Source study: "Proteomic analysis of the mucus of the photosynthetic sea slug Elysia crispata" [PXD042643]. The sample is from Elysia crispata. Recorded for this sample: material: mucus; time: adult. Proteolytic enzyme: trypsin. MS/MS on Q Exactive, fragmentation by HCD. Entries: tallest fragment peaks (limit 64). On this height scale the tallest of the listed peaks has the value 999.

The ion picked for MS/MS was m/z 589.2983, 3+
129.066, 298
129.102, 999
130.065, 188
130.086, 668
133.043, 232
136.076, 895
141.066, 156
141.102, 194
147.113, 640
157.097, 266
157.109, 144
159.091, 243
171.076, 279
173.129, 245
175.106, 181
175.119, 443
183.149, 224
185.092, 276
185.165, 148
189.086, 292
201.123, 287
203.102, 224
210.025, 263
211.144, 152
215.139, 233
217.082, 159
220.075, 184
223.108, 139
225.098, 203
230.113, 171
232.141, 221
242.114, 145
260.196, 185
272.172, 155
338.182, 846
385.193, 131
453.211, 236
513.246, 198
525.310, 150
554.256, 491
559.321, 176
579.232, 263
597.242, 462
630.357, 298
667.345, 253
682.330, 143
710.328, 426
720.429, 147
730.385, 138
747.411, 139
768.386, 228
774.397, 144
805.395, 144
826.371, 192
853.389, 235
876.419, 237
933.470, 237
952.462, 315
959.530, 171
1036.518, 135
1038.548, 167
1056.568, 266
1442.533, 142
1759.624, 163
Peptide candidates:
1. SHGGGSNLPSELAQNAVK (prob. 90%)
Modifications: none
Calculated mass: 1764.8755 Da
Precursor error: -1.4 ppm
Share of listed intensity explained: 29%
Source protein: Mitochondrial-processing peptidase subunit beta (RRG08_047198, A0AAE1EEU9)
Protein's organism: Elysia crispata
Neutral mass: 1764.873 Da
Annotation:
y1 +K 147.11
y5 559.32
y6 +A 630.36
y9 +SEL 959.53
y10 +P 1056.57
b2 +SH 225.10
b7 597.24
b8 +L 710.33
y1-H2O 129.10
y1-NH3 130.09
y10-H2O 1038.55
b7-H2O 579.23
a8 682.33